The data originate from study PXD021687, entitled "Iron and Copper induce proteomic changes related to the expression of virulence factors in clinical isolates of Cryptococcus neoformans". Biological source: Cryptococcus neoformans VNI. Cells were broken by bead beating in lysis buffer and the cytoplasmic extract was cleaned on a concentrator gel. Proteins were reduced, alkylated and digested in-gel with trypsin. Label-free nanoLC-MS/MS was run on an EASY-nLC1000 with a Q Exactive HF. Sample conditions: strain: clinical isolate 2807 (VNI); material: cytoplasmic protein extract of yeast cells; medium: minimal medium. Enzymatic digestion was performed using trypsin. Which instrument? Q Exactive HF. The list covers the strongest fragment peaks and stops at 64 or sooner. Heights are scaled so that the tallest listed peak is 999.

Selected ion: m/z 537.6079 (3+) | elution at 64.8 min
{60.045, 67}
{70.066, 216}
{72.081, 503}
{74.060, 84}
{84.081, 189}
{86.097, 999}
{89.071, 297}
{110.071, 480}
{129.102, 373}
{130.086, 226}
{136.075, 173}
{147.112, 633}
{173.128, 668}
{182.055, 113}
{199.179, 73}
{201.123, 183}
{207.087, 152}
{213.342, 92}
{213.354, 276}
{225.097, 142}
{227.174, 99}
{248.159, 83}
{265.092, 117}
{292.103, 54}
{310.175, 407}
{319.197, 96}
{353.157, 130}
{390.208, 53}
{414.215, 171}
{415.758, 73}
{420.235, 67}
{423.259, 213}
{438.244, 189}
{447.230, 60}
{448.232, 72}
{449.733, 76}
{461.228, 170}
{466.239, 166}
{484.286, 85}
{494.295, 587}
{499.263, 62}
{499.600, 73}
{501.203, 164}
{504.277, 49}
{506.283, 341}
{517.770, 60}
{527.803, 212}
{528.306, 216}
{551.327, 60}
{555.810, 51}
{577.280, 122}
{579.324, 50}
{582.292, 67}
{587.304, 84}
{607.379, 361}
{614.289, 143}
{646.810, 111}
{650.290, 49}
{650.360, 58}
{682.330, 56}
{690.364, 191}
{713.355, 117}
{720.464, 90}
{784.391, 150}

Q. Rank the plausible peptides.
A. DRNDLVAHLEEATK
Confidence in the match: near certain

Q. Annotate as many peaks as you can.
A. 86.10 (Imm-L/I) | 147.11 (y1) | 72.08 (Imm-V) | 110.07 (Imm-H) | 129.10 (y1-H2O) | 130.09 (y1-NH3) | 690.36 (y6) | 84.08 (Imm-K-NH3) | 414.22 (y7 2+) | 461.23 (b8 2+) | 501.20 (b4) | 784.39 (b7) | 614.29 (b5) | 577.28 (y5) | 713.36 (b6) | 646.81 (b11 2+) | 319.20 (y3) | 74.06 (y1 2+) | 248.16 (y2) | 449.73 (y8 2+) | 582.29 (b10 2+) | 499.26 (y9 2+) | 517.77 (b9 2+) | 447.23 (y12 3+) | 682.33 (b12 2+) | 555.81 (y10 2+)